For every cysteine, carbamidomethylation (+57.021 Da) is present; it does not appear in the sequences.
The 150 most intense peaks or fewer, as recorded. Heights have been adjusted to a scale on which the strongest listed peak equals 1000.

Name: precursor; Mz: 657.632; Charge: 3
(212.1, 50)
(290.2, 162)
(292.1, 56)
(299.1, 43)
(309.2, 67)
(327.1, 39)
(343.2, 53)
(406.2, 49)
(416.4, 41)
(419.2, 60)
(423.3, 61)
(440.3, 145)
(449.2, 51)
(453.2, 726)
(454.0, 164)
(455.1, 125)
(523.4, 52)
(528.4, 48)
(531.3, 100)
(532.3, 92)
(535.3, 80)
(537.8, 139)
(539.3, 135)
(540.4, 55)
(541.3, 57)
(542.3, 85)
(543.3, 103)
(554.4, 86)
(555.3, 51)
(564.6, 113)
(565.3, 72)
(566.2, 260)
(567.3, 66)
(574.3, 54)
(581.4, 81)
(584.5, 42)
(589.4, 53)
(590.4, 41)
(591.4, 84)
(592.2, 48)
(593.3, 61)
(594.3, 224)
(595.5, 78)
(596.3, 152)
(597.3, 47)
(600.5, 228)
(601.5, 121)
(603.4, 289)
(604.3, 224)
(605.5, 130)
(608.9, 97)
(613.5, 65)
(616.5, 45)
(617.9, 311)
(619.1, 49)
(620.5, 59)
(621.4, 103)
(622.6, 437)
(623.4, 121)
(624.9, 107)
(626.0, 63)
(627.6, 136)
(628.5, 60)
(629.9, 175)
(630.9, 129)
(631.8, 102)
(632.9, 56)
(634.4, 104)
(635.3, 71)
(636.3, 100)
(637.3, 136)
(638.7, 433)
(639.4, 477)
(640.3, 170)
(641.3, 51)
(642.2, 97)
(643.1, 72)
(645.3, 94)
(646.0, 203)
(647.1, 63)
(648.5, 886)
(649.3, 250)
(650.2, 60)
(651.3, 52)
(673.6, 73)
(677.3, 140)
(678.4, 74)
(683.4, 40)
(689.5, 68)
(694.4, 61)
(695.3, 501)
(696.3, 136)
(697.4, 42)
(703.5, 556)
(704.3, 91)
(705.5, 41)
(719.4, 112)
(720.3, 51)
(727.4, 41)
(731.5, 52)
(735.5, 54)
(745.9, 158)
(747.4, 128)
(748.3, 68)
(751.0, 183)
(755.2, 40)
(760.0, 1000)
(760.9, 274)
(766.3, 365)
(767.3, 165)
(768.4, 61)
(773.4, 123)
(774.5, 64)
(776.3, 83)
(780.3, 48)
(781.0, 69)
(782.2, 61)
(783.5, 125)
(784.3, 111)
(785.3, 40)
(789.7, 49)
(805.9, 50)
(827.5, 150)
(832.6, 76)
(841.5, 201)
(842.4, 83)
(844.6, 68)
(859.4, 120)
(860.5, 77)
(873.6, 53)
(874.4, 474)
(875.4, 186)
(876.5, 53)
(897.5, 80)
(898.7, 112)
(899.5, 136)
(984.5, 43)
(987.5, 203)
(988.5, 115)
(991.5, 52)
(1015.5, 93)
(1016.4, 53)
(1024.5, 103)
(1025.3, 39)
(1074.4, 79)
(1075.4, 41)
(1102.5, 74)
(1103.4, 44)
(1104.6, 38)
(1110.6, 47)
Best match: ESHEILDYSMAELYDR
Match probability: 0.99
Theoretical neutral mass: 1969.8728 Da
Explained intensity: 31%
Cleavages seen: 6 of 15
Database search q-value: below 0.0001
Peak identities:
- y2, 290.2
- y3, 453.2
- y3+i, 454.0
- b9²⁺, 537.8
- y4, 566.2
- y4+i, 567.3
- b10-H2O²⁺, 594.3
- b10²⁺, 603.4
- b11-H2O²⁺, 629.9
- b11²⁺, 638.7
- y5-H2O, 677.3
- y5-H2O+i, 678.4
- y5, 695.3
- y5+i, 696.3
- b12²⁺, 703.5
- b13²⁺, 760.0
- y6, 766.3
- y6+i, 767.3
- b14²⁺, 841.5
- y7, 897.5
- b9, 1074.4
- b9+i, 1075.4

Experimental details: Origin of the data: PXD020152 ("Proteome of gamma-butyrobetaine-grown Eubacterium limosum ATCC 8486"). Organism: Eubacterium limosum. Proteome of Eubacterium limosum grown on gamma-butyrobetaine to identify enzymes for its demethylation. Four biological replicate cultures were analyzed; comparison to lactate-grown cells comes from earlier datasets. Recorded for this sample: strain: ATCC 8486; genome: CP019962.1; material: cells; treatment: gamma-butyrobetaine as growth substrate; dose: 50 mM; medium: defined anaerobic low salt medium. Protease used: trypsin. Source instrument: Orbitrap Fusion. MS2 resolution: low (0.5 m/z tolerance).